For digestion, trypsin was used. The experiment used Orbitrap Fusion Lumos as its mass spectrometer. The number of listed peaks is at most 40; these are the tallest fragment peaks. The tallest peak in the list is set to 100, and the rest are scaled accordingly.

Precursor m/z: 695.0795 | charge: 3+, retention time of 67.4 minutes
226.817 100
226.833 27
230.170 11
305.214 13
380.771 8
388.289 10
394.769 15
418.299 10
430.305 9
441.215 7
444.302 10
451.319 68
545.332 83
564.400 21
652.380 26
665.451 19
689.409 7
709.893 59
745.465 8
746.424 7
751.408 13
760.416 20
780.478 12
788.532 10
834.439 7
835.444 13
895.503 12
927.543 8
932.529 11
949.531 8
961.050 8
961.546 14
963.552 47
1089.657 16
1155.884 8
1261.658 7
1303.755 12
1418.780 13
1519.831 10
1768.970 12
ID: (tmtpro)-RTLLVSDVDDTIK(tmtpro) (99%)
Mods: a TMTpro tag on the N-terminus and a TMTpro tag on K13
Calculated monoisotopic mass: 2082.2182 Da
Explained intensity: 56%
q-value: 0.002
From protein: Phosphatidate phosphatase APP1 catalytic domain-containing protein (Bd1959, Q6MLP8)
Taxon: Bdellovibrio bacteriovorus
Termini: one end was not made by the enzyme
Residues the ladder does not order: R1-L4, S6-D7
Peaks accounted for: 451.32 is y1, 564.40 is y2, 665.45 is y3, 780.48 is y4, 895.50 is y5, 788.53 is b4, 394.77 is b4^2+, 444.30 is b5^2+, 1089.66 is b7, 545.33 is b7^2+, 1303.76 is b9, 652.38 is b9^2+, 1418.78 is b10, 709.89 is b10^2+, 1519.83 is b11, 760.42 is b11^2+, 751.41 is b11-H2O^2+, 689.41 is p-NH3^3+, 305.21 is cleaved tag